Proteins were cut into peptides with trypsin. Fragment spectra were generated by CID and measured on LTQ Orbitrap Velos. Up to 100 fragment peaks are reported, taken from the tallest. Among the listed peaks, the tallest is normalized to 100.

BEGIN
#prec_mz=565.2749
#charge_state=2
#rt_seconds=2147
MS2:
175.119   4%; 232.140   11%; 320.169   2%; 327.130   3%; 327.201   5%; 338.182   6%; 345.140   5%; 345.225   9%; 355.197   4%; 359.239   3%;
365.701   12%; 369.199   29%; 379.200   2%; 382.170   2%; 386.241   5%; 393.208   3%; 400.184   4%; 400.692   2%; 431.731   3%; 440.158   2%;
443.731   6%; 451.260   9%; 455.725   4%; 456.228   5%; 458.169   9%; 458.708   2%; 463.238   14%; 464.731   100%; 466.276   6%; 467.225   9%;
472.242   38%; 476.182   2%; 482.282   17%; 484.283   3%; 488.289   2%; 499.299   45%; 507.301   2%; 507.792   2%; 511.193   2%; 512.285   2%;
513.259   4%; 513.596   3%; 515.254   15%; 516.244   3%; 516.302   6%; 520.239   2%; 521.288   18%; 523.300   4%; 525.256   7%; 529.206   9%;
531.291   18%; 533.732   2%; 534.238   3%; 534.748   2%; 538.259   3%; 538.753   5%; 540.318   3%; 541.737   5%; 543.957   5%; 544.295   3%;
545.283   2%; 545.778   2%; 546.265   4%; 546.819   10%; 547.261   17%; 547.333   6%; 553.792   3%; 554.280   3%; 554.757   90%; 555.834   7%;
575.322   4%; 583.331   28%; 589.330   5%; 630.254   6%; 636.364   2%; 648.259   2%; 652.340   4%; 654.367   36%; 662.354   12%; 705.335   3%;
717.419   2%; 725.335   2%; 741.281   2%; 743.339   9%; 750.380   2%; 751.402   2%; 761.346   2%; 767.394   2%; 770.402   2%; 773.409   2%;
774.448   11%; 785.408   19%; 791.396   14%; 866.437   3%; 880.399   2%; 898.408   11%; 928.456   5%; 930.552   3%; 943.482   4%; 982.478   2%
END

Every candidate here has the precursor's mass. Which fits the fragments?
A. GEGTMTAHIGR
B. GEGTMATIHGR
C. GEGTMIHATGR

Answer: B
Tally of matched b and y ions: 14 for A, 16 for B and 11 for C.

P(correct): 99%
Identified fragments:
y1 175.119
y2 232.140
y3 369.199
y4 482.282
y5 583.331
y6 654.367
y7 785.408
y7^2 393.208
y8^2 443.731
y9 943.482
y9^2 472.242
b4 345.140
b5 476.182
b7 648.259
b8 761.346
b9 898.408
y7-H2O 767.394
y9-H2O^2 463.238
b4-H2O 327.130
b5-H2O 458.169
b6-H2O 529.206
b7-H2O 630.254
b8-H2O 743.339
b9-H2O 880.399